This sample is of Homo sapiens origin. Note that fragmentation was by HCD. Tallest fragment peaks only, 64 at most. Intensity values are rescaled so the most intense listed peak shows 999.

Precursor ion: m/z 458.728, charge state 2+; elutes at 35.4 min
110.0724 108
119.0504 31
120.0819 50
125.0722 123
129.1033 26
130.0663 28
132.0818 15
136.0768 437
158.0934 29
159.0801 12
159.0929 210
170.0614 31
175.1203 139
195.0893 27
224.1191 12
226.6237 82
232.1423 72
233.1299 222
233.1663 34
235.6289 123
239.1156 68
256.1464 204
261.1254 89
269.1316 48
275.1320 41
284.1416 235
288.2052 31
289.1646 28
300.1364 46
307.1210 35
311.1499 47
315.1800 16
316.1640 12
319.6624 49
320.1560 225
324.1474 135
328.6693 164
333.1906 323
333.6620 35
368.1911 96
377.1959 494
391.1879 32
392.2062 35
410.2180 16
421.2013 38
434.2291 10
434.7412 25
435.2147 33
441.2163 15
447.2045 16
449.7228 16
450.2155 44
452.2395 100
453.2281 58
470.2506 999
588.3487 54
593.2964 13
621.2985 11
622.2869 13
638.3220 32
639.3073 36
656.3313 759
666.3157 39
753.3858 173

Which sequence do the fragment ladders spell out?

A neutral mass of 915.441 Da follows from the precursor at m/z 458.728 with charge 2+.

y ions in order from the C-terminus, measured from water plus a proton (19.018):
y1 175.1203: +156.1025 = R
y2 232.1423: +57.0220 = G
y3 333.1906: +101.0483 = T
y4 470.2506: +137.0600 = H
y5 656.3313: +186.0807 = W
y6 753.3858: +97.0545 = P
Step from the last y ion to MH+: 163.06 = Y

b ladder, starting at 1.007 for a proton, read from the N-terminus:
b2 261.1254: +260.1181 = possibly L/I + M(+15.99), or P + Y (order not shown)
b3 447.2045: +186.0791 = W

Answer: the peptide is YPWHTGR, with calculated mass 915.435 Da.

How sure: firm, 99%
Peak annotations: 110.0724 (imm. H), 136.0768 (imm. Y), 158.0934 (y1-NH3), 159.0929 (imm. W), 175.1203 (y1), 226.6237 (y4-H2O++), 232.1423 (y2), 233.1299 (a2), 235.6289 (y4++), 239.1156 (internal-HT), 256.1464 (internal-PW-CO), 261.1254 (b2), 284.1416 (internal-PW), 315.1800 (y3-H2O), 316.1640 (y3-NH3), 319.6624 (y5-H2O++), 320.1560 (y5-NH3++), 324.1474 (internal-WH), 328.6693 (y5++), 333.1906 (y3), 368.1911 (y6-H2O++), 377.1959 (y6++), 421.2013 (internal-PWH), 447.2045 (b3), 449.7228 (precursor-H2O++), 450.2155 (precursor-NH3++), 452.2395 (y4-H2O), 453.2281 (y4-NH3), 470.2506 (y4), 638.3220 (y5-H2O), 639.3073 (y5-NH3), 656.3313 (y5), 753.3858 (y6)